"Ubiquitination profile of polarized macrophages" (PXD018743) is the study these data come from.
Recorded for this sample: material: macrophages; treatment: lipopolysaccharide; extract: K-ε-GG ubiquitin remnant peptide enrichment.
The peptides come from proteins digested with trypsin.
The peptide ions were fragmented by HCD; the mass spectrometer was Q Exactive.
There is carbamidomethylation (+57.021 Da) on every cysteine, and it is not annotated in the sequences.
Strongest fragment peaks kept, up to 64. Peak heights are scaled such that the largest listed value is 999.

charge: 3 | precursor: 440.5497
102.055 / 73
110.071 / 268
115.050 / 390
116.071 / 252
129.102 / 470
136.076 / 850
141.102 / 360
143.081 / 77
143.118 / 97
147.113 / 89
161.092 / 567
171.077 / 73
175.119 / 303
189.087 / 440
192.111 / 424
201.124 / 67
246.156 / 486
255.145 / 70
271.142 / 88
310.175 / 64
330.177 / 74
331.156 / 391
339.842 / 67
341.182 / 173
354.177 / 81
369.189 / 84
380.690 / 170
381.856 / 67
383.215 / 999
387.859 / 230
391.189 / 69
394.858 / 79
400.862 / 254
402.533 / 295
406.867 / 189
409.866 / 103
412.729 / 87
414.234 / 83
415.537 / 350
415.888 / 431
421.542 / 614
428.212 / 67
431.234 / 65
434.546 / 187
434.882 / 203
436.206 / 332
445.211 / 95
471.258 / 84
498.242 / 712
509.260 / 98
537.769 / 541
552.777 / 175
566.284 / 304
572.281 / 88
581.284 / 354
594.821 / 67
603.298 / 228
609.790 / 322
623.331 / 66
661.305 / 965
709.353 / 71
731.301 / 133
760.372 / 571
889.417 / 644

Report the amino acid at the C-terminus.
Arginine (R).

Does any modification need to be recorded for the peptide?
Yes, this peptide carries a diglycine remnant of ubiquitin on K3.

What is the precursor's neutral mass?
1318.627 Da, from (m/z − 1.00728) × 3.

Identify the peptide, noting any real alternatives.
TSK[GG]EVYDHAR
Chance of being right: 0.99
Other candidates: none

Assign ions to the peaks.
- immonium E, 102.055
- immonium H, 110.071
- immonium Y, 136.076
- a2, 161.092
- b2-H2O, 171.077
- y1, 175.119
- b2, 189.087
- y3(2+), 192.111
- y2, 246.156
- internal-SK[GG], 330.177
- y5(2+), 331.156
- y6(2+), 380.690
- y3, 383.215
- y9(3+), 406.867
- parent-H2O(3+), 434.546
- parent-H2O(3+) isotope, 434.882
- y7-H2O(2+), 436.206
- y7(2+), 445.211
- internal-K[GG]EV, 471.258
- y4, 498.242
- y8(2+), 566.284
- y9(2+), 609.790
- y5, 661.305
- y6, 760.372
- y7, 889.417